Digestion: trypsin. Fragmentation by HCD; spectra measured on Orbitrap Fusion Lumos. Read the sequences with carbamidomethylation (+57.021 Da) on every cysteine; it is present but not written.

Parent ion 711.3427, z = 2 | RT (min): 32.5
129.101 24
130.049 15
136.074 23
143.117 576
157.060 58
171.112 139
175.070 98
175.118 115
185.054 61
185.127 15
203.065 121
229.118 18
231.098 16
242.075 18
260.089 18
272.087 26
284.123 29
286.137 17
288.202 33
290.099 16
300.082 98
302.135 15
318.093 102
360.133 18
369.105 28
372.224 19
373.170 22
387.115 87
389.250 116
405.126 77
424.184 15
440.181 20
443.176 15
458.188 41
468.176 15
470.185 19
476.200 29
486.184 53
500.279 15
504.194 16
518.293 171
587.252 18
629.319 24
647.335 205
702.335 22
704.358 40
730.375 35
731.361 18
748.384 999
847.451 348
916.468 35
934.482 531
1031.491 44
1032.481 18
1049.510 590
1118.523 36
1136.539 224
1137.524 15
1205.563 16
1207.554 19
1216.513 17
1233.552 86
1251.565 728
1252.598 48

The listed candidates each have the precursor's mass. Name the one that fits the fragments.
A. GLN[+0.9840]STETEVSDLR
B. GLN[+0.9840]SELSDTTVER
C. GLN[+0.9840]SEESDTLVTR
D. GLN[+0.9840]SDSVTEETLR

Select D (GLN[+0.9840]SDSVTEETLR). b and y ions matched: 8 for A, 9 for B, 7 for C and 14 for D.

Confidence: 99%
Fragment annotation: a2 (143.117) | b2 (171.112) | internal N[+0.9840]S-28 (175.070) | y1 (175.118) | internal N[+0.9840]S-18 (185.054) | internal N[+0.9840]S (203.065) | internal LN[+0.9840] (229.118) | internal TE (231.098) | internal SDS-18 (272.087) | internal DSV-18 (284.123) | b3 (286.137) | y2 (288.202) | internal SDS (290.099) | internal N[+0.9840]SD-18 (300.082) | internal DSV (302.135) | internal N[+0.9840]SD (318.093) | y3-17 (372.224) | b4 (373.170) | y3 (389.250) | internal N[+0.9840]SDS (405.126) | b5-18 (470.185) | y4-18 (500.279) | y4 (518.293) | y5-18 (629.319) | y5 (647.335) | precursor-18^2 (702.335) | y6-18 (730.375) | y6-17 (731.361) | y6 (748.384) | y7 (847.451) | y8-18 (916.468) | y8 (934.482) | y9-18 (1031.491) | y9-17 (1032.481) | y9 (1049.510) | y10-18 (1118.523) | y10 (1136.539) | y11-18 (1233.552) | y11 (1251.565)